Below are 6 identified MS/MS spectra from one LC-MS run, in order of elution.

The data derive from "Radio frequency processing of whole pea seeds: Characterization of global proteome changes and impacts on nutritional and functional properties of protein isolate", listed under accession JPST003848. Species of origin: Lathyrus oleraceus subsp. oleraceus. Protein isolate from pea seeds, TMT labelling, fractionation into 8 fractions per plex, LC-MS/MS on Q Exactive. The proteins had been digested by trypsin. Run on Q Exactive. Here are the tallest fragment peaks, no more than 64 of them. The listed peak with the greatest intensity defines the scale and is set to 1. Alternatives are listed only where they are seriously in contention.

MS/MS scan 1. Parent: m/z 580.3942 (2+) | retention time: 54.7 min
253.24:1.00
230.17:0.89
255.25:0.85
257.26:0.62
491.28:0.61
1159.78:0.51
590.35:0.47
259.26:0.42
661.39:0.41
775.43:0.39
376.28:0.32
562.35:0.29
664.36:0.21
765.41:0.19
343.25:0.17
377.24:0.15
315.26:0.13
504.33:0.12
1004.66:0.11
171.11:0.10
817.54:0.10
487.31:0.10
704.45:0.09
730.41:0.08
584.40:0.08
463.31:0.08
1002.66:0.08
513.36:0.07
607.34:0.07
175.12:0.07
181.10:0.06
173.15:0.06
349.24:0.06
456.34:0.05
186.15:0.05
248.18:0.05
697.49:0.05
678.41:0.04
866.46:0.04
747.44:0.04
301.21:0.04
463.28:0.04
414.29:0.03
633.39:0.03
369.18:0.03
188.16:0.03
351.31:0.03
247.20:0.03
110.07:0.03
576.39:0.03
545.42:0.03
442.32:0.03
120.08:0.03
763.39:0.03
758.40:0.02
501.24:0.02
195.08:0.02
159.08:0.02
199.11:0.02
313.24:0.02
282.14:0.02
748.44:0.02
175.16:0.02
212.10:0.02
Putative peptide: (+229.16)-ILGAISK(+229.16) (0.85)
Elemental formula: C48[13C]8H100N10[15N]2O13 | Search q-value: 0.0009
Ion assignments:
253.24:1.00 [?]
230.17:0.89 [cleaved tag]
255.25:0.85 [?]
257.26:0.62 [?]
491.28:0.61 [?]
1159.78:0.51 [precursor]
590.35:0.47 [?]
259.26:0.42 [?]
661.39:0.41 [?]
775.43:0.39 [?]
376.28:0.32 [y1]
562.35:0.29 [?]
664.36:0.21 [?]
765.41:0.19 [?]
343.25:0.17 [b1]
377.24:0.15 [?]
315.26:0.13 [a1]
504.33:0.12 [?]
1004.66:0.11 [?]
171.11:0.10 [?]
817.54:0.10 [y6]
487.31:0.10 [?]
704.45:0.09 [y5]
730.41:0.08 [?]
584.40:0.08 [b4]
463.31:0.08 [y2]
1002.66:0.08 [?]
513.36:0.07 [b3]
607.34:0.07 [?]
175.12:0.07 [?]
181.10:0.06 [?]
173.15:0.06 [?]
349.24:0.06 [?]
456.34:0.05 [b2]
186.15:0.05 [?]
248.18:0.05 [?]
697.49:0.05 [b5]
678.41:0.04 [?]
866.46:0.04 [?]
747.44:0.04 [?]
301.21:0.04 [?]
463.28:0.04 [?]
414.29:0.03 [?]
633.39:0.03 [?]
369.18:0.03 [?]
188.16:0.03 [?]
351.31:0.03 [?]
247.20:0.03 [?]
110.07:0.03 [?]
576.39:0.03 [y3]
545.42:0.03 [?]
442.32:0.03 [?]
120.08:0.03 [?]
763.39:0.03 [?]
758.40:0.02 [?]
501.24:0.02 [?]
195.08:0.02 [?]
159.08:0.02 [?]
199.11:0.02 [?]
313.24:0.02 [?]
282.14:0.02 [?]
748.44:0.02 [?]
175.16:0.02 [?]
212.10:0.02 [?]

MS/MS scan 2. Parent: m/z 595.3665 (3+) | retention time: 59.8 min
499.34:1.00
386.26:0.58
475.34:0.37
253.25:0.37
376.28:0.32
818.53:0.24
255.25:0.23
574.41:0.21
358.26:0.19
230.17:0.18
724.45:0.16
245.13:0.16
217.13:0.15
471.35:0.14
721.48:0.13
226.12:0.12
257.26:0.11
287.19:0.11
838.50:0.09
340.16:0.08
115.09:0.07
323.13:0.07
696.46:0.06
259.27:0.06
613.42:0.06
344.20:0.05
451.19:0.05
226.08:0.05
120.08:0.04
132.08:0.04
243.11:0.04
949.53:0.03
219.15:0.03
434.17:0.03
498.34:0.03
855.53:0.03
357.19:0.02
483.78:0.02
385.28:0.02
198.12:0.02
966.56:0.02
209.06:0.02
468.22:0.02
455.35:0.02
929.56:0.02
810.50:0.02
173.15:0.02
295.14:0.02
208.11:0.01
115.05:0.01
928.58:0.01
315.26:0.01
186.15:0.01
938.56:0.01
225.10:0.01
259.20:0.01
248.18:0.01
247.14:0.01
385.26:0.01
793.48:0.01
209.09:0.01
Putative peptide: (+229.16)-GVLPQNQPFVVK(+229.16) (0.99)
Elemental formula: C78[13C]8H140N18[15N]2O20 | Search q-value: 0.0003
Ion assignments:
499.34:1.00 [b3]
386.26:0.58 [b2]
475.34:0.37 [y2]
253.25:0.37 [?]
376.28:0.32 [y1]
818.53:0.24 [y5]
255.25:0.23 [?]
574.41:0.21 [y3]
358.26:0.19 [a2]
230.17:0.18 [cleaved tag]
724.45:0.16 [b5]
245.13:0.16 [PF internal]
217.13:0.15 [PF-CO internal]
471.35:0.14 [a3]
721.48:0.13 [y4]
226.12:0.12 [PQ internal]
257.26:0.11 [?]
287.19:0.11 [b1]
838.50:0.09 [b6]
340.16:0.08 [PQN internal]
115.09:0.07 [?]
323.13:0.07 [?]
696.46:0.06 [a5]
259.27:0.06 [?]
613.42:0.06 [?]
344.20:0.05 [PFV internal]
451.19:0.05 [?]
226.08:0.05 [?]
120.08:0.04 [imm(F)]
132.08:0.04 [?]
243.11:0.04 [QN internal]
949.53:0.03 [b7-NH3]
219.15:0.03 [FV-CO internal]
434.17:0.03 [?]
498.34:0.03 [?]
855.53:0.03 [?]
357.19:0.02 [?]
483.78:0.02 [?]
385.28:0.02 [?]
198.12:0.02 [PQ-CO internal]
966.56:0.02 [b7]
209.06:0.02 [?]
468.22:0.02 [PQNQ internal]
455.35:0.02 [?]
929.56:0.02 [y6-NH3]
810.50:0.02 [a6]
173.15:0.02 [?]
295.14:0.02 [?]
208.11:0.01 [?]
115.05:0.01 [?]
928.58:0.01 [?]
315.26:0.01 [?]
186.15:0.01 [?]
938.56:0.01 [a7]
225.10:0.01 [?]
259.20:0.01 [a1]
248.18:0.01 [?]
247.14:0.01 [FV internal]
385.26:0.01 [?]
793.48:0.01 [?]
209.09:0.01 [?]

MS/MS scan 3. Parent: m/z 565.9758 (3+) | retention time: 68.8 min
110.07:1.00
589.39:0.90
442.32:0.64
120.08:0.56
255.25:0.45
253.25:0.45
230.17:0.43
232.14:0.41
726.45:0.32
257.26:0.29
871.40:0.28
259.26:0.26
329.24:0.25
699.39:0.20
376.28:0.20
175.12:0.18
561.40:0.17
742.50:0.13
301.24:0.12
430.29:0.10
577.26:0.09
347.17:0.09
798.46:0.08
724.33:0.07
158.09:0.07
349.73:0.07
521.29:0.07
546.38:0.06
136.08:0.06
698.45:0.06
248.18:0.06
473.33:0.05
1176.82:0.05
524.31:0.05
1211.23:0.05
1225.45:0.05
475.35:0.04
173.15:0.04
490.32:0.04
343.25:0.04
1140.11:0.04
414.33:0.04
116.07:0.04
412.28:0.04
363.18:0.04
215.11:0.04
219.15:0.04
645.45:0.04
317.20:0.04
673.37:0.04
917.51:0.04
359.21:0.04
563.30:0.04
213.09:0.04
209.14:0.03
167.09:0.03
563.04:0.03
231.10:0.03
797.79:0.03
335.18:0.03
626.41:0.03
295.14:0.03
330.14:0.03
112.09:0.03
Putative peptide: (+229.16)-VLFHVFFTEDGR (0.99)
Elemental formula: C78[13C]4H119N18[15N]O20 | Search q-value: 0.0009 | Organism: Pisum sativum
Ion assignments:
110.07:1.00 [imm(H)]
589.39:0.90 [b3]
442.32:0.64 [b2]
120.08:0.56 [imm(F)]
255.25:0.45 [?]
253.25:0.45 [?]
230.17:0.43 [cleaved tag]
232.14:0.41 [y2]
726.45:0.32 [b4]
257.26:0.29 [?]
871.40:0.28 [y7]
259.26:0.26 [?]
329.24:0.25 [b1]
699.39:0.20 [?]
376.28:0.20 [?]
175.12:0.18 [y1]
561.40:0.17 [a3]
742.50:0.13 [?]
301.24:0.12 [a1]
430.29:0.10 [?]
577.26:0.09 [y5]
347.17:0.09 [y3]
798.46:0.08 [?]
724.33:0.07 [y6]
158.09:0.07 [y1-NH3]
349.73:0.07 [?]
521.29:0.07 [?]
546.38:0.06 [?]
136.08:0.06 [?]
698.45:0.06 [a4]
248.18:0.06 [?]
473.33:0.05 [?]
1176.82:0.05 [?]
524.31:0.05 [?]
1211.23:0.05 [?]
1225.45:0.05 [?]
475.35:0.04 [?]
173.15:0.04 [?]
490.32:0.04 [?]
343.25:0.04 [?]
1140.11:0.04 [?]
414.33:0.04 [a2]
116.07:0.04 [?]
412.28:0.04 [?]
363.18:0.04 [?]
215.11:0.04 [y2-NH3]
219.15:0.04 [?]
645.45:0.04 [?]
317.20:0.04 [?]
673.37:0.04 [?]
917.51:0.04 [?]
359.21:0.04 [?]
563.30:0.04 [?]
213.09:0.04 [TE-H2O internal]
209.14:0.03 [?]
167.09:0.03 [?]
563.04:0.03 [?]
231.10:0.03 [TE internal]
797.79:0.03 [?]
335.18:0.03 [?]
626.41:0.03 [?]
295.14:0.03 [FF internal]
330.14:0.03 [y3-NH3]
112.09:0.03 [imm(R-NH3)]

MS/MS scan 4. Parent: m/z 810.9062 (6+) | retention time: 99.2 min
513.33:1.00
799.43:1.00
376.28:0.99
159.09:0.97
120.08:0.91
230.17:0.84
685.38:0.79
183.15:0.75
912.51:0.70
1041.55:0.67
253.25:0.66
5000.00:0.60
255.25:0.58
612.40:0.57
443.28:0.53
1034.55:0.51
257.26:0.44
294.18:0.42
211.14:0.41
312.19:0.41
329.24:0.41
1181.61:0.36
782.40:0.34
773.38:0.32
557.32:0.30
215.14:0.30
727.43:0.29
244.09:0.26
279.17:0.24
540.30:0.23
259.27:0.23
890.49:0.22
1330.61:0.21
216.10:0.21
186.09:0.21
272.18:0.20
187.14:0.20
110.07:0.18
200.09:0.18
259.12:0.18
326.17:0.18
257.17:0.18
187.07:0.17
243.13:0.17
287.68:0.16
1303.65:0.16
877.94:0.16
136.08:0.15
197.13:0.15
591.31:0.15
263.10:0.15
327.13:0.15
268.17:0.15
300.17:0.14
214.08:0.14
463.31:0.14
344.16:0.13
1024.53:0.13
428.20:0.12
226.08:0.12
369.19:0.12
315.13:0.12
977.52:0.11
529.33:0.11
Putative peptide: [+229.1629]-VNNQNLEFDQSQFLSSGAQGEGQWIVPITLC[+45.9877]FGSYDVHK[+229.1629] (0.90)
Ion assignments:
513.33:1.00 [y2]
799.43:1.00 [b5]
376.28:0.99 [y1]
159.09:0.97 [imm(W)]
120.08:0.91 [imm(F)]
230.17:0.84 [cleaved tag]
685.38:0.79 [b4]
183.15:0.75 [PI-CO internal]
912.51:0.70 [b6]
1041.55:0.67 [b7]
253.25:0.66 [?]
5000.00:0.60 [?]
255.25:0.58 [?]
612.40:0.57 [y3]
443.28:0.53 [b2]
1034.55:0.51 [y7]
257.26:0.44 [?]
294.18:0.42 [PIT-H2O internal]
211.14:0.41 [PI internal]
312.19:0.41 [PIT internal]
329.24:0.41 [b1]
1181.61:0.36 [y8]
782.40:0.34 [b5-NH3]
773.38:0.32 [?]
557.32:0.30 [b3]
215.14:0.30 [IT internal]
727.43:0.29 [y4]
244.09:0.26 [DQ internal]
279.17:0.24 [?]
540.30:0.23 [b3-NH3]
259.27:0.23 [?]
890.49:0.22 [y5]
1330.61:0.21 [y9]
216.10:0.21 [QS internal]
186.09:0.21 [QG internal]
272.18:0.20 [?]
187.14:0.20 [IT-CO internal]
110.07:0.18 [imm(H)]
200.09:0.18 [?]
259.12:0.18 [?]
326.17:0.18 [?]
257.17:0.18 [y2²⁺]
187.07:0.17 [GE internal]
243.13:0.17 [LE internal]
287.68:0.16 [?]
1303.65:0.16 [b9]
877.94:0.16 [y13²⁺]
136.08:0.15 [imm(Y)]
197.13:0.15 [VP internal]
591.31:0.15 [y8²⁺]
263.10:0.15 [?]
327.13:0.15 [?]
268.17:0.15 [?]
300.17:0.14 [?]
214.08:0.14 [?]
463.31:0.14 [?]
344.16:0.13 [QSQ internal]
1024.53:0.13 [b7-NH3]
428.20:0.12 [?]
226.08:0.12 [?]
369.19:0.12 [?]
315.13:0.12 [QGE internal]
977.52:0.11 [y6]
529.33:0.11 [a3]

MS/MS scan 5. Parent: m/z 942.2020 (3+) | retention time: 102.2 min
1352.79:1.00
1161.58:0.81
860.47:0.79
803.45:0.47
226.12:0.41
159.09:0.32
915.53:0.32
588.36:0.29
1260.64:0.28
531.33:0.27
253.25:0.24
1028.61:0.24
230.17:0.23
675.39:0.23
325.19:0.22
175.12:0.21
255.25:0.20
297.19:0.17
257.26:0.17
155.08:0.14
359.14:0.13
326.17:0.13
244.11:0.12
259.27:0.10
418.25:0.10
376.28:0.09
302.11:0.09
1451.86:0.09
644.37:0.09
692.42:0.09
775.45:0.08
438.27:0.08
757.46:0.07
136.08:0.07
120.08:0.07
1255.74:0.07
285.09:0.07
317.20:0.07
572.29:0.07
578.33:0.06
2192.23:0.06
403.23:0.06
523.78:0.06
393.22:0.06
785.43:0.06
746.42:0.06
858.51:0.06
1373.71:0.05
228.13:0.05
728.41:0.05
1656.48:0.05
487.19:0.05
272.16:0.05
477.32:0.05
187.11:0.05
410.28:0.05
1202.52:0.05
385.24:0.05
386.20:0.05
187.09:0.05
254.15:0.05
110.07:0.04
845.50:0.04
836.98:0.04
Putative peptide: (+229.16)-STLGSQGWDVIVPGAVLGTLLQVER (0.99)
Elemental formula: C124[13C]4H211N32[15N]O38 | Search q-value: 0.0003 | Organism: Pisum sativum
Ion assignments:
1352.79:1.00 [y13]
1161.58:0.81 [b9]
860.47:0.79 [b7]
803.45:0.47 [b6]
226.12:0.41 [PGA internal]
159.09:0.32 [imm(W)]
915.53:0.32 [y8]
588.36:0.29 [b4]
1260.64:0.28 [b10]
531.33:0.27 [b3]
253.25:0.24 [?]
1028.61:0.24 [y9]
230.17:0.23 [cleaved tag]
675.39:0.23 [b5]
325.19:0.22 [VPGA internal]
175.12:0.21 [y1]
255.25:0.20 [?]
297.19:0.17 [?]
257.26:0.17 [?]
155.08:0.14 [PG internal]
359.14:0.13 [GWD internal]
326.17:0.13 [?]
244.11:0.12 [GW internal]
259.27:0.10 [?]
418.25:0.10 [b2]
376.28:0.09 [?]
302.11:0.09 [WD internal]
1451.86:0.09 [y14]
644.37:0.09 [y5]
692.42:0.09 [?]
775.45:0.08 [a6]
438.27:0.08 [PGAVL internal]
757.46:0.07 [y6]
136.08:0.07 [?]
120.08:0.07 [?]
1255.74:0.07 [y12]
285.09:0.07 [?]
317.20:0.07 [b1]
572.29:0.07 [?]
578.33:0.06 [?]
2192.23:0.06 [?]
403.23:0.06 [y3]
523.78:0.06 [?]
393.22:0.06 [?]
785.43:0.06 [b6-H2O]
746.42:0.06 [?]
858.51:0.06 [y7]
1373.71:0.05 [?]
228.13:0.05 [QV internal]
728.41:0.05 [?]
1656.48:0.05 [?]
487.19:0.05 [QGWD internal]
272.16:0.05 [TLG internal]
477.32:0.05 [?]
187.11:0.05 [?]
410.28:0.05 [?]
1202.52:0.05 [?]
385.24:0.05 [LGTL internal]
386.20:0.05 [y3-NH3]
187.09:0.05 [?]
254.15:0.05 [VPG internal]
110.07:0.04 [?]
845.50:0.04 [?]
836.98:0.04 [?]

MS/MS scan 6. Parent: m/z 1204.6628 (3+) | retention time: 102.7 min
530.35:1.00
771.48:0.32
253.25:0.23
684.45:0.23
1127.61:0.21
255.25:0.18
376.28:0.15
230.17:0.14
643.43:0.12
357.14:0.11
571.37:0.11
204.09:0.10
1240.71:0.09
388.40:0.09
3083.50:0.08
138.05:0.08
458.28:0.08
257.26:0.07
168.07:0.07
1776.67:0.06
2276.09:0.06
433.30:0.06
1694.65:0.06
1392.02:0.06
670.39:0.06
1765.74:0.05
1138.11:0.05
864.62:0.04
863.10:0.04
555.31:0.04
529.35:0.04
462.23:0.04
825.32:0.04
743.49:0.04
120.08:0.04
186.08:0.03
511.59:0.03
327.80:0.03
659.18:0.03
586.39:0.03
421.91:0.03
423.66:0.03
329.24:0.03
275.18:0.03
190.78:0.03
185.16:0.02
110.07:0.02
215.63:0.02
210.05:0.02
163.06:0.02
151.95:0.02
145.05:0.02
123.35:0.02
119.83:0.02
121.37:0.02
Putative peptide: (+229.16)-VELLSPSGDLVSSVLTSSSGSYLFTNVIPGK(+229.16) (0.90)
Elemental formula: C157[13C]8H269N35[15N]2O52 | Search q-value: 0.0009
Ion assignments:
530.35:1.00 [y3]
771.48:0.32 [b5]
253.25:0.23 [?]
684.45:0.23 [b4]
1127.61:0.21 [b9]
255.25:0.18 [?]
376.28:0.15 [y1]
230.17:0.14 [cleaved tag]
643.43:0.12 [y4]
357.14:0.11 [PSGD internal]
571.37:0.11 [b3]
204.09:0.10 [?]
1240.71:0.09 [b10]
388.40:0.09 [?]
3083.50:0.08 [?]
138.05:0.08 [?]
458.28:0.08 [b2]
257.26:0.07 [?]
168.07:0.07 [?]
1776.67:0.06 [?]
2276.09:0.06 [?]
433.30:0.06 [y2]
1694.65:0.06 [?]
1392.02:0.06 [?]
670.39:0.06 [?]
1765.74:0.05 [?]
1138.11:0.05 [?]
864.62:0.04 [?]
863.10:0.04 [?]
555.31:0.04 [?]
529.35:0.04 [?]
462.23:0.04 [FTNV internal]
825.32:0.04 [?]
743.49:0.04 [a5]
120.08:0.04 [imm(F)]
186.08:0.03 [?]
511.59:0.03 [?]
327.80:0.03 [?]
659.18:0.03 [?]
586.39:0.03 [?]
421.91:0.03 [?]
423.66:0.03 [?]
329.24:0.03 [b1]
275.18:0.03 [?]
190.78:0.03 [?]
185.16:0.02 [?]
110.07:0.02 [?]
215.63:0.02 [?]
210.05:0.02 [?]
163.06:0.02 [?]
151.95:0.02 [?]
145.05:0.02 [?]
123.35:0.02 [?]
119.83:0.02 [?]
121.37:0.02 [?]